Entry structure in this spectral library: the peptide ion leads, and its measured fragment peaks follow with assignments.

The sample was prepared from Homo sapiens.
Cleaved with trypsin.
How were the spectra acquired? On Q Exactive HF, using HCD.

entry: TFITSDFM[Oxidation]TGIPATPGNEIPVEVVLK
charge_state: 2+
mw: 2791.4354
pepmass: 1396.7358
mz: [110.072,147.113,175.120,249.124,262.152,326.173,359.267,362.210,425.241,458.334,511.256,524.312,580.207,637.397,647.302,665.323,667.308,681.281,762.383,763.369,780.392,783.501,794.375,812.378,851.366,869.378,896.591,941.411,1081.469,1099.483,1117.491,1166.583,1202.589,1204.621,1212.569,1230.575,1293.749,1394.794,1545.870,1562.889]
intensity: [0.054,0.058,0.063,0.112,0.103,0.062,0.088,0.061,0.110,0.065,0.098,0.083,0.053,0.064,0.053,0.076,0.066,0.072,0.065,0.055,0.162,0.727,0.079,0.066,0.089,0.083,0.077,0.057,0.075,0.137,0.108,0.054,0.064,0.056,0.103,0.099,0.414,0.099,0.054,1.000]
annotation: [null,"y1",null,"b2",null,"int(PVE)","y3","b3","int(PVEV)","y4","int(PGNEI)","int(PVEVV)",null,"int(PVEVVL)","b6-18","b6",null,null,null,null,null,"y7","b7-18",null,null,null,"y8","b8-18",null,"b10-18","b10","b11-64","a11",null,"b11-18","b11","y12","y13","y15-17","y15"]
Assignment confidence: 99%

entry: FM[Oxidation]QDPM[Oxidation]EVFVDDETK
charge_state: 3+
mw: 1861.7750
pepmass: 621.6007
mz: [102.056,110.072,115.087,120.082,129.103,130.087,136.076,143.082,147.113,175.120,181.098,187.108,201.123,214.087,242.151,245.099,248.162,283.145,344.163,374.139,485.261,485.763,492.229,538.198,589.779,607.259,635.252,706.329,727.343,741.459,782.287,853.402,872.467,873.467,899.391,911.317,969.513,970.520,998.464,1002.516]
intensity: [0.473,0.222,0.462,1.000,0.333,0.194,0.753,0.755,0.407,0.302,0.255,0.172,0.185,0.205,0.162,0.196,0.260,0.181,0.143,0.247,0.259,0.524,0.163,0.399,0.328,0.323,0.212,0.263,0.184,0.220,0.161,0.582,0.156,0.241,0.511,0.168,0.304,0.630,0.223,0.204]
annotation: ["immonium E",null,null,"immonium F","y1-18","y1-17",null,null,"y1",null,null,null,null,null,null,null,"y2",null,null,"int(PM[Oxidation]E)",null,null,"y4","b4",null,"y5","b5","y6",null,null,"b6","y7",null,null,null,null,null,null,null,null]
Assignment confidence: 99%